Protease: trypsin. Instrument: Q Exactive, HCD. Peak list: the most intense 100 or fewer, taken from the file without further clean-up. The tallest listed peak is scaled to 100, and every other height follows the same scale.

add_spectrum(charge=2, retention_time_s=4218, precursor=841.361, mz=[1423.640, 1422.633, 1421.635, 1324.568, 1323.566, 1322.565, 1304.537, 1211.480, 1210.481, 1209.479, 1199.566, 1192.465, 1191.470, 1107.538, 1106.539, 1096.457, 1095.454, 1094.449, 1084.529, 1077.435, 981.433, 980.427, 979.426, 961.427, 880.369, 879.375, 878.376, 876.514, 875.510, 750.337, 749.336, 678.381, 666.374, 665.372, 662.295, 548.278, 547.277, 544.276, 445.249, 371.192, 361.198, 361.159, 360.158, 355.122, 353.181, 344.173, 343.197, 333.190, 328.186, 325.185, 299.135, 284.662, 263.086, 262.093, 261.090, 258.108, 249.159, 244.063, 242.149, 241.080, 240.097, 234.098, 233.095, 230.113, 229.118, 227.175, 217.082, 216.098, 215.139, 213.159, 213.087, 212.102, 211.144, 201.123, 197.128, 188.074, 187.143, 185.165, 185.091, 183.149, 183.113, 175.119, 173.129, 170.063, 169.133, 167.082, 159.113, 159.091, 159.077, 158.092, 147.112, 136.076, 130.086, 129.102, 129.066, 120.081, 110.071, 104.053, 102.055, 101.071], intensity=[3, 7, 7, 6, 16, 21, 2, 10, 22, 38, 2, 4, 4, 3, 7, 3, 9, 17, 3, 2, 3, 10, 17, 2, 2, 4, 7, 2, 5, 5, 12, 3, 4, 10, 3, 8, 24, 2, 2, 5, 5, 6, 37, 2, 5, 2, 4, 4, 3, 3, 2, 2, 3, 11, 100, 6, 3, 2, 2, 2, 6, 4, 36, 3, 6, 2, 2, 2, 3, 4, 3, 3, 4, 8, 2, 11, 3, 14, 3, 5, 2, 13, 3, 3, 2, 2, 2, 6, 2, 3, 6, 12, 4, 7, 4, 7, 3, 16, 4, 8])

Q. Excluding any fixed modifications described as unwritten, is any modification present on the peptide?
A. The answer is no.

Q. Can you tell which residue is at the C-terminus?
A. Arginine (R)

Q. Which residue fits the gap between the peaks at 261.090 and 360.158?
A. That is a gap of 99.068, so it matches valine (V) (residue mass 99.068).

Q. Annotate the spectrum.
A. y1 (175.119) | y2 (361.198) | y3 (547.277) | y5 (749.336) | y6 (878.376) | y7 (979.426) | y8 (1094.449) | y9 (1209.479) | y10 (1322.565) | y11 (1421.635) | b2 (261.090) | b3 (360.158) | y1-NH3 (158.092) | y2-NH3 (344.173) | y8-NH3 (1077.435) | y9-H2O (1191.470) | a2 (233.095) | internal-VI-CO (185.165) | internal-EV-CO (201.123) | internal-VI (213.159) | internal-DT (217.082) | internal-EV (229.118) | internal-VID (328.186) | imm E (102.055) | imm M (104.053) | imm W (159.091) | a2 isotope (234.098) | b2 isotope (262.093) | b3 isotope (361.159) | y3 isotope (548.278) | y5 isotope (750.337) | y6 isotope (879.375) | y7 isotope (980.427) | y7 2nd isotope (981.433) | y8 isotope (1095.454) | y8 2nd isotope (1096.457) | y9-H2O isotope (1192.465) | y9 isotope (1210.481) | y9 2nd isotope (1211.480) | y10 isotope (1323.566) | y10 2nd isotope (1324.568) | y11 isotope (1422.633) | y11 2nd isotope (1423.640)

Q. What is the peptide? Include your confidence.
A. MEVIDDTESDWWR, almost certain, 99%

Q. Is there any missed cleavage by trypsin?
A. No.